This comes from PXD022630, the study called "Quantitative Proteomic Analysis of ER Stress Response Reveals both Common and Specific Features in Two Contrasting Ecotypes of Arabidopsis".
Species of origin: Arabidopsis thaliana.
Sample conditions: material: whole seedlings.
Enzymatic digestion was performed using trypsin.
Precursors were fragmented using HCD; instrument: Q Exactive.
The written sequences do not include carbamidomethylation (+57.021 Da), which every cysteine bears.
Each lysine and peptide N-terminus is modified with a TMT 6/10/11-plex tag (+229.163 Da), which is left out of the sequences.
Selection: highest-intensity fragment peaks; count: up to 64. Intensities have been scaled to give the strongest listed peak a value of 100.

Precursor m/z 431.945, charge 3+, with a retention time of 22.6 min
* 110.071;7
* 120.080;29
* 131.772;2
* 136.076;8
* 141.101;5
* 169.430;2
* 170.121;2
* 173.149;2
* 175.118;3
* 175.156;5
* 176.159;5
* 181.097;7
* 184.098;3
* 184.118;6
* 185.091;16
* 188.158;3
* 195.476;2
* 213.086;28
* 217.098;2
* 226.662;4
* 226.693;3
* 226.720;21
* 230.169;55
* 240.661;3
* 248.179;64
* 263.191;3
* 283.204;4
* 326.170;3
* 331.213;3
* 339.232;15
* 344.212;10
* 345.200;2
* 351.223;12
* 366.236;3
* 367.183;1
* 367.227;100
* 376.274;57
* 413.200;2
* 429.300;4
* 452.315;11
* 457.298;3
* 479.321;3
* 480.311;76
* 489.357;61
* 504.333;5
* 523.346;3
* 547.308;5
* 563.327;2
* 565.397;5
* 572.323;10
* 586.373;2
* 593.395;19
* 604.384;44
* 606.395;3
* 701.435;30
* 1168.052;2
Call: HLLPDIK
Chance of being right: 99%
Molecular formula: C55[13C]8H106N12[15N]2O14
Calculated mass: 1292.8222 Da
Matched intensity: 69%
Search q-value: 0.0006
Observed mass: 1292.813 Da
Labelled peaks:
y(1)	376.27
y(2)	489.36
y(3)	604.38
y(4)	701.44
y(4)++	351.22
b(1)	367.23
b(1)++	184.12
b(2)	480.31
b(2)++	240.66
b(3)	593.40
y(3)-H2O	586.37
a(1)	339.23
a(2)	452.32
a(3)	565.40
int PD-CO	185.09
int PD	213.09
int LPD	326.17
imm(H)	110.07
intact tag	230.17